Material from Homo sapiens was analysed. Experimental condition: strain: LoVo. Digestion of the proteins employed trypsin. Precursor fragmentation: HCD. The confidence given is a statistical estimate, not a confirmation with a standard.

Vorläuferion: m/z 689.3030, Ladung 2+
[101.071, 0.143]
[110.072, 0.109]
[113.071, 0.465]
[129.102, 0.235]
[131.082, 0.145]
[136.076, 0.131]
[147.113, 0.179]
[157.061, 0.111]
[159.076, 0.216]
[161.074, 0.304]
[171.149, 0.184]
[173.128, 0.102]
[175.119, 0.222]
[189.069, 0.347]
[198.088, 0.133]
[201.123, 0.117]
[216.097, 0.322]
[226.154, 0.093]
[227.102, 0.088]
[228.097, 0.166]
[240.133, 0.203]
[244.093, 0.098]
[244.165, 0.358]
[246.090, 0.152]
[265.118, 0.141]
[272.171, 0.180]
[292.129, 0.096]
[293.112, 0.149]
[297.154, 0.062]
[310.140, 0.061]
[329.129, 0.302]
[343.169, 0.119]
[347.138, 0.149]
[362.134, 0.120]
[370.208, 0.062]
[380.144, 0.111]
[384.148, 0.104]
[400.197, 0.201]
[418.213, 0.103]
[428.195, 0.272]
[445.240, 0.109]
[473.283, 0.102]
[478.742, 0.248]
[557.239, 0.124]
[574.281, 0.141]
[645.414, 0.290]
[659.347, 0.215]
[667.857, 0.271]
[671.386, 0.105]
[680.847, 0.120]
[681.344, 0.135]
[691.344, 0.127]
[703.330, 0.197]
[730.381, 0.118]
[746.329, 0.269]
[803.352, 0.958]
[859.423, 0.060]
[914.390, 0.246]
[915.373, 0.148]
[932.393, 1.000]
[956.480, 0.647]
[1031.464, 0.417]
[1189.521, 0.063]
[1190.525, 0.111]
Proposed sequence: GMGTVEGGDQ[Deamidated]SNPK (confidence 90%) or GMGTVEGGDQSN[Deamidated]PK (confidence 5%)
The site of the modification is ambiguous.
Theoretical neutral mass: 1376.5878 Da; Precursor mass error: +2.6 ppm; Bonds covered: 10 of 13; Protein's organism: Homo sapiens; Order not fixed by the main ion series: G1-M2, G8-D9, S11-N12
Annotation, assuming the first:
[101.071, 0.143] "n/a"
[110.072, 0.109] "n/a"
[113.071, 0.465] "n/a"
[129.102, 0.235] "y1-18"
[131.082, 0.145] "int(GT-28)"
[136.076, 0.131] "n/a"
[147.113, 0.179] "y1"
[157.061, 0.111] "n/a"
[159.076, 0.216] "int(GT)"
[161.074, 0.304] "a2"
[171.149, 0.184] "n/a"
[173.128, 0.102] "int(TV-28)"
[175.119, 0.222] "n/a"
[189.069, 0.347] "b2"
[198.088, 0.133] "n/a"
[201.123, 0.117] "int(TV)"
[216.097, 0.322] "n/a"
[226.154, 0.093] "y2-18"
[227.102, 0.088] "n/a"
[228.097, 0.166] "n/a"
[240.133, 0.203] "n/a"
[244.093, 0.098] "int(EGG)"
[244.165, 0.358] "y2"
[246.090, 0.152] "b3"
[265.118, 0.141] "n/a"
[272.171, 0.180] "n/a"
[292.129, 0.096] "n/a"
[293.112, 0.149] "n/a"
[297.154, 0.062] "n/a"
[310.140, 0.061] "n/a"
[329.129, 0.302] "b4-18"
[343.169, 0.119] "n/a"
[347.138, 0.149] "b4"
[362.134, 0.120] "n/a"
[370.208, 0.062] "n/a"
[380.144, 0.111] "n/a"
[384.148, 0.104] "n/a"
[400.197, 0.201] "n/a"
[418.213, 0.103] "n/a"
[428.195, 0.272] "b5-18"
[445.240, 0.109] "y4"
[473.283, 0.102] "n/a"
[478.742, 0.248] "n/a"
[557.239, 0.124] "b6-18"
[574.281, 0.141] "y5"
[645.414, 0.290] "n/a"
[659.347, 0.215] "n/a"
[667.857, 0.271] "n/a"
[671.386, 0.105] "n/a"
[680.847, 0.120] "n/a"
[681.344, 0.135] "n/a"
[691.344, 0.127] "n/a"
[703.330, 0.197] "n/a"
[730.381, 0.118] "n/a"
[746.329, 0.269] "y7"
[803.352, 0.958] "y8"
[859.423, 0.060] "n/a"
[914.390, 0.246] "y9-18"
[915.373, 0.148] "y9-17"
[932.393, 1.000] "y9"
[956.480, 0.647] "n/a"
[1031.464, 0.417] "y10"
[1189.521, 0.063] "y12"
[1190.525, 0.111] "n/a"